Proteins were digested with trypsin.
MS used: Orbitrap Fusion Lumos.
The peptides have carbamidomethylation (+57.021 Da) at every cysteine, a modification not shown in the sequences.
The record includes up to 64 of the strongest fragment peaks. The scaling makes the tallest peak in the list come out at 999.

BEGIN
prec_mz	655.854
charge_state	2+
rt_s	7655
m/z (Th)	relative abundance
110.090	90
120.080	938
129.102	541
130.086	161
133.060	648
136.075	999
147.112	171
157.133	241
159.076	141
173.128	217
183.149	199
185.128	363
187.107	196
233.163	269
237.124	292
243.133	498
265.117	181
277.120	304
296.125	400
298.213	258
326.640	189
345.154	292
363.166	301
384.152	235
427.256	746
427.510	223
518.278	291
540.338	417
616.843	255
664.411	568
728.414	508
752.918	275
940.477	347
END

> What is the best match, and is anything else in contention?
LAIELIGGFTYN - 0.99

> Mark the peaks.
136.075 -> Y immonium, 120.080 -> F immonium, 427.256 -> b4, 133.060 -> y1, 243.133 -> int(IE), 540.338 -> b5, 296.125 -> y2, 185.128 -> b2, 363.166 -> int(GGFT), 237.124 -> int(TY-CO), 298.213 -> b3, 157.133 -> a2, 265.117 -> int(TY)

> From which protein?
M42 family peptidase (D7S40_02525, A0A641ACM8), residues 82 to 93; it is shared, with other genes numbering 6.

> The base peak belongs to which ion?
The signal at m/z 136.075 corresponds to Y immonium, namely the immonium ion of tyrosine.

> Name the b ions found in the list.
b2, b3, b4 and b5.